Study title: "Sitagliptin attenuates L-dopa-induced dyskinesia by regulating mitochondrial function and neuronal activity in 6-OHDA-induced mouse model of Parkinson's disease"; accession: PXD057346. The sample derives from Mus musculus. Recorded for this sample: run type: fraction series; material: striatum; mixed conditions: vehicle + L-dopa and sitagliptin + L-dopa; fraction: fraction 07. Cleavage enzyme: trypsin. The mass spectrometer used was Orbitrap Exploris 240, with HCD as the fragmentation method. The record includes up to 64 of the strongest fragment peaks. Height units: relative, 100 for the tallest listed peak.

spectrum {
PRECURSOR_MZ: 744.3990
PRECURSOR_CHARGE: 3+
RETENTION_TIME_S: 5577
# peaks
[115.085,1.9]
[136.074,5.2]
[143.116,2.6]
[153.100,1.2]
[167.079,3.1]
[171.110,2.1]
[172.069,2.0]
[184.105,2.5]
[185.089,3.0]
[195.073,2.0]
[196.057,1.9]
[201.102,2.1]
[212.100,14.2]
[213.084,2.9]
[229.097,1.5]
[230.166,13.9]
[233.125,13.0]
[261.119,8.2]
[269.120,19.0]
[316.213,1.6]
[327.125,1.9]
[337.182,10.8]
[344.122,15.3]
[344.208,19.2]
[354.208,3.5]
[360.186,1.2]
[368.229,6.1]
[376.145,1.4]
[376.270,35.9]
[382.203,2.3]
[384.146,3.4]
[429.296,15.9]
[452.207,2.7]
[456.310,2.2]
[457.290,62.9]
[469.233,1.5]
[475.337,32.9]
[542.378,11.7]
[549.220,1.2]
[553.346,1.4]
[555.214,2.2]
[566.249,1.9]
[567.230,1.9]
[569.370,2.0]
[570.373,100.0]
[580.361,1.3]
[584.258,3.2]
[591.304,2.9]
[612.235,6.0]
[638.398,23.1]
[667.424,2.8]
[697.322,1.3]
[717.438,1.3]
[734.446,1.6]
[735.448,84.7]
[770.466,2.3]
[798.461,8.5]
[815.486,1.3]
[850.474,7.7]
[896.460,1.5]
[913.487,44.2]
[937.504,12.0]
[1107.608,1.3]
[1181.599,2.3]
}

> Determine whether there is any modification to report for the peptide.
Yep: a TMT 6/10/11-plex tag on the N-terminus and a TMT 6/10/11-plex tag on K16.

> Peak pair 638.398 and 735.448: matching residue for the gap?
The match is proline (P): gap 97.050, residue mass 97.053.

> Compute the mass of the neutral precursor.
Neutral mass: 2230.175 Da; formula: (m/z − 1.00728) × 3.

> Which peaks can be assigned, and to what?
* 136.074 = Imm-Y
* 143.116 = int(GL-CO)
* 171.110 = int(GL)
* 172.069 = int(NG)
* 184.105 = int(PN-CO)
* 185.089 = int(DP-CO)
* 201.102 = int(PM-CO)
* 212.100 = int(PN)
* 213.084 = int(DP)
* 229.097 = int(PM)
* 230.166 = cleaved tag
* 233.125 = int(PY-CO)
* 261.119 = int(PY)
* 269.120 = int(PNG)
* 316.213 = a1
* 327.125 = int(DPN)
* 344.122 = int(PMD)
* 344.208 = b1
* 360.186 = int(PYV)
* 368.229 = y4++
* 376.145 = int(DPY)
* 376.270 = y1
* 382.203 = int(PNGL)
* 384.146 = int(DPNG)
* 429.296 = a2
* 457.290 = b2
* 469.233 = int(PNGLS)
* 475.337 = y2
* 542.378 = a3
* 553.346 = b3-NH3
* 555.214 = int(PMDPN)
* 570.373 = b3
* 584.258 = int(PNGLSD)
* 612.235 = int(PMDPNG)
* 638.398 = y3
* 667.424 = b4
* 717.438 = y4-H2O
* 735.448 = y4
* 770.466 = a5
* 798.461 = b5
* 850.474 = y5
* 896.460 = b6-NH3
* 913.487 = b6
* 937.504 = y6
* 1107.608 = y8
* 1181.599 = b9

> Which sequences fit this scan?
- [+229.1629]-NLIPMDPNGLSDPYVK[+229.1629] (0.99)